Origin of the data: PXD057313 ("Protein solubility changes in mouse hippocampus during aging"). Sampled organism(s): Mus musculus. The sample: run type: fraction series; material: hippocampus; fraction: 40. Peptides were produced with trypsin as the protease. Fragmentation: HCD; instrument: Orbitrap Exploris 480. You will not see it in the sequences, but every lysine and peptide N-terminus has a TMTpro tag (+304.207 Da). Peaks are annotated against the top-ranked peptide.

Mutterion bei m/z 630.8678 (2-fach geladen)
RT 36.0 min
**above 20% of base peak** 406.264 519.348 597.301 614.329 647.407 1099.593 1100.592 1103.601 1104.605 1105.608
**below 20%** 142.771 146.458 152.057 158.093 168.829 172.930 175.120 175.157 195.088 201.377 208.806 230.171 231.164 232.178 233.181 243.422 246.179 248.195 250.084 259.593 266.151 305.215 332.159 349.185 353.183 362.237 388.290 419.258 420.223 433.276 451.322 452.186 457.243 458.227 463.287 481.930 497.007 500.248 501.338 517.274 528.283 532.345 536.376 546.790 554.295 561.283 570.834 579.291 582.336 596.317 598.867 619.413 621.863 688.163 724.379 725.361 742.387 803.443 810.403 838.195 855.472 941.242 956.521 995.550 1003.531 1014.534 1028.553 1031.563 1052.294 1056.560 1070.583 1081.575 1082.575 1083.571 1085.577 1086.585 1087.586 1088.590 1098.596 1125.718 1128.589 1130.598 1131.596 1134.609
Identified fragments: 175.12 = y1 | 349.19 = y3 | 420.22 = y4 | 517.27 = y5 | 614.33 = y6 | 742.39 = y7 | 855.47 = y8 | 406.26 = b1 | 519.35 = b2 | 647.41 = b3 | 158.09 = y1-NH3 | 332.16 = y3-NH3 | 500.25 = y5-NH3 | 596.32 = y6-H2O | 597.30 = y6-NH3 | 724.38 = y7-H2O | 725.36 = y7-NH3 | 501.34 = b2-H2O | 619.41 = a3 | 621.86 = precursor-H2O^2 | 266.15 = int. PPA | 353.18 = int. PPAS | 305.22 = tag ion
Proposed peptide: TLQPPASSR (confidence 99%)
Molecular formula: C48[13C]7H94N14[15N]2O17
Calculated monoisotopic mass: 1259.7158 Da
Matched intensity: 32%
Cleavages seen: 7 of 8
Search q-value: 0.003
Source protein: Neurosecretory protein VGF (Vgf, Q0VGU4)
Location: 556-564
Organism: Mus musculus
Precursor neutral mass: 1259.721 Da